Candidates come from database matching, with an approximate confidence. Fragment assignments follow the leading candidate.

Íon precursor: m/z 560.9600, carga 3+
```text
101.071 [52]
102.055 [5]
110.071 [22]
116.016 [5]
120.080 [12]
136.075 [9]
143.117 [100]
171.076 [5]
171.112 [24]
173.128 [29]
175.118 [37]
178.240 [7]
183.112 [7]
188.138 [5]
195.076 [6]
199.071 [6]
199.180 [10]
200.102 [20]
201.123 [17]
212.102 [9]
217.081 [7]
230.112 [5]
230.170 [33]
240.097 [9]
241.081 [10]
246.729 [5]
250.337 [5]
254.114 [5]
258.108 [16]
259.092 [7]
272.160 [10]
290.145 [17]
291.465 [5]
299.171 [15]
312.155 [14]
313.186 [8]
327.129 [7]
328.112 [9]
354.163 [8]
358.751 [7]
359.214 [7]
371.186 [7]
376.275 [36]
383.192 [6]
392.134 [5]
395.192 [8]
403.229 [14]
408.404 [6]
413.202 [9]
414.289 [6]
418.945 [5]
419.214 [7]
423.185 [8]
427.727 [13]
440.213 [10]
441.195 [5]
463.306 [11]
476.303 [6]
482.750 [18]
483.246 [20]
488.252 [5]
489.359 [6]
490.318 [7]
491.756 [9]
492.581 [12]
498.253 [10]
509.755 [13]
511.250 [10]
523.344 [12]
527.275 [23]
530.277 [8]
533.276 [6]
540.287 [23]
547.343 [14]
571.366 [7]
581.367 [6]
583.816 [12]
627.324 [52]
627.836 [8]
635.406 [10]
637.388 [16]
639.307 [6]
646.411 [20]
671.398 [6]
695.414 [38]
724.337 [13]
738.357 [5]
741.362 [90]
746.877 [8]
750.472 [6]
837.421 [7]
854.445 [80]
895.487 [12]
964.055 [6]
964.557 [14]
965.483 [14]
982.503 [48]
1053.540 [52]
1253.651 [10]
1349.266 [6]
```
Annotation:
y1: 175.12
y2: 290.15
y3: 403.23
y4: 540.29
y5: 627.32
y6: 741.36
y6++: 371.19
y7: 854.45
y7++: 427.73
y8: 982.50
y8++: 491.76
y9: 1053.54
y9++: 527.28
y10++: 583.82
y11: 1253.65
b2: 171.11
b3: 299.17
y6-NH3: 724.34
y7-NH3: 837.42
y7-NH3++: 419.21
y8-NH3: 965.48
y8-H2O++: 482.75
y8-NH3++: 483.25
y13-H2O++: 746.88
a2: 143.12
int. SL-CO: 173.13
int. SL-H2O: 183.11
int. ES-H2O: 199.07
int. AQ: 200.10
int. SL: 201.12
int. ES: 217.08
int. QE-CO: 230.11
int. QE-H2O: 240.10
int. QE: 258.11
int. SLA: 272.16
int. LAQ: 313.19
imm. Q: 101.07
imm. E: 102.06
imm. H: 110.07
Sequence: GLQESLAQLNSHLDR 0.99
PTMs: none
Precursor error: -0.6 ppm
Backbone bonds with an ion: 13 of 14
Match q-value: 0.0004
Protein: Apolipoprotein A-IV (APOA4, M3W955)
Protein positions: 284-298
Species: Felis catus

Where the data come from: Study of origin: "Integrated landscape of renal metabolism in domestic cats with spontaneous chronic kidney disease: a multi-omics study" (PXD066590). The origin of the sample is Felis catus. Experimental condition: material: kidney cortex. Proteins were proteolysed with trypsin. Data were collected on Orbitrap Fusion Lumos.